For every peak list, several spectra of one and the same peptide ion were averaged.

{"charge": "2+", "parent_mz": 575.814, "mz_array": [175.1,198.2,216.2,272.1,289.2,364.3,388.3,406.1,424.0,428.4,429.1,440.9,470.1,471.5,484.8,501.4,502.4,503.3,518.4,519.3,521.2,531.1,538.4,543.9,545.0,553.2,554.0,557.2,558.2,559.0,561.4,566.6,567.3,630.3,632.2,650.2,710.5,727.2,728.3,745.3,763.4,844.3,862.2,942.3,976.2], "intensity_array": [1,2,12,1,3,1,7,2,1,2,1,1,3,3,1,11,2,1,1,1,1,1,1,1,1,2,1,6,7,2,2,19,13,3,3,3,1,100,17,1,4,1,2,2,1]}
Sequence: Q[-17.0265]PSKPEIVNR (0.99)
Mods: cyclisation to pyroglutamate on Q1; Share of listed intensity explained: 70%; Cleavages seen: 7 of 9; Protein match: CD166 antigen (Alcam, O35112); Organism: Rattus norvegicus
Ion assignments: y2+ = 289.2, y3+ = 388.3, y4+ = 501.4, y5+ = 630.3, y6+ = 727.2, y7++ = 428.4, y8+ = 942.3, b6+ = 650.2, b7+ = 763.4, b4-H2O+ = 406.1, b6-H2O+ = 632.2, precursor-H2O++ = 566.6, y4+ isotope = 502.4, y6+ isotope = 728.3

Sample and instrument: This one is from Rattus norvegicus. Which fragmentation method? CID. MS2 resolution: low (0.5 m/z tolerance).